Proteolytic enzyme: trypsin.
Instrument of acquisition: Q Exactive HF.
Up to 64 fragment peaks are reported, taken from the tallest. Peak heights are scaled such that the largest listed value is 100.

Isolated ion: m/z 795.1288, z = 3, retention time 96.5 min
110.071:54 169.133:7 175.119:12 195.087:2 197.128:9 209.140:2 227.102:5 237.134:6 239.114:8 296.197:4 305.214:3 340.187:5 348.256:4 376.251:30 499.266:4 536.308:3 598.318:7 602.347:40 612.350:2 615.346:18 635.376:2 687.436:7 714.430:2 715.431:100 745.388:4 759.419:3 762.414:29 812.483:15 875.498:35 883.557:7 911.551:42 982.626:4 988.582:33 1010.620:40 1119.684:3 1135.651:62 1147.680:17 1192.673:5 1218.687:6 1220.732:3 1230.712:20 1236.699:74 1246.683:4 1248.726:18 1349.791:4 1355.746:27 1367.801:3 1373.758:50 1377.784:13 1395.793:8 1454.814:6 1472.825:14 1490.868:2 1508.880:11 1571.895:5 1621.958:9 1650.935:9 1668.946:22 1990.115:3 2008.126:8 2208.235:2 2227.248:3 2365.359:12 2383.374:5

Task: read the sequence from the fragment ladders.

For precursor m/z 795.1288 and charge 3+: neutral mass 2382.365 Da.

With water plus a proton (19.018) as the starting point, the y ladder from the C-terminus reads:
y1 175.119: +156.101 = R
y? 615.346: +440.227 = a gap, left open
y? 762.414: +147.068 = F
y? 875.498: +113.084 = L/I
y? 988.582: +113.084 = L/I
y? 1135.651: +147.069 = F
y? 1236.699: +101.048 = T
y? 1373.758: +137.059 = H
y? 1472.825: +99.067 = V
y? 1571.895: +99.070 = V
y? 1668.946: +97.051 = P
y? 2008.126: +339.180 = a gap, left open
Remaining mass between the last y ion and MH+: 375.25 = A with the terminal +304.21

b ladder from the N-terminus, baseline proton = 1.007:
b1 376.251: +375.244 = A with the terminal +304.21
b3 602.347: +226.096 = perhaps E + P (order unknown)
b4 715.431: +113.084 = L/I
b5 812.483: +97.052 = P
b6 911.551: +99.068 = V
b7 1010.620: +99.069 = V
b8 1147.680: +137.060 = H
b9 1248.726: +101.046 = T
b10 1395.793: +147.067 = F
b11 1508.880: +113.087 = L/I
b12 1621.958: +113.078 = L/I

That gives (tmtpro)-A[gap 226.096]LPVVHTFLLF[gap 440.227]R; these steps do not settle the rest. L is written for L/I.

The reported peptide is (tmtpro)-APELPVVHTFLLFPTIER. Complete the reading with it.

226.096: PE, 226.095 by calculation
440.227: PTIE, 440.227 by calculation
The peptide's calculated mass is 2382.364 Da.

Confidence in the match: 99%
Annotation: H immonium at 110.071, int(PV-CO) at 169.133, y1+ at 175.119, int(PV) at 197.128, int(VH-CO) at 209.140, int(PE) at 227.102, int(VH) at 237.134, int(HT) at 239.114, int(PVV) at 296.197, intact tag at 305.214, int(PEL) at 340.187, a1+ at 348.256, b1+ at 376.251, int(HTFL) at 499.266, int(PELPV) at 536.308, y5-NH3+ at 598.318, b3+ at 602.347, y5+ at 615.346, int(PELPVV) at 635.376, a4+ at 687.436, b4+ at 715.431, y6-NH3+ at 745.388, y6+ at 762.414, b5+ at 812.483, y7+ at 875.498, a6+ at 883.557, b6+ at 911.551, a7+ at 982.626, y8+ at 988.582, b7+ at 1010.620, a8+ at 1119.684, y9+ at 1135.651, b8+ at 1147.680, y10-H2O+ at 1218.687, a9+ at 1220.732, b9-H2O+ at 1230.712, y10+ at 1236.699, b9+ at 1248.726, y11-H2O+ at 1355.746, a10+ at 1367.801, y11+ at 1373.758, b10-H2O+ at 1377.784, b10+ at 1395.793, y12-H2O+ at 1454.814, y12+ at 1472.825, b11-H2O+ at 1490.868, b11+ at 1508.880, y13+ at 1571.895, b12+ at 1621.958, y14-H2O+ at 1650.935, y14+ at 1668.946, y17-H2O+ at 1990.115, y17+ at 2008.126, precursor+ at 2383.374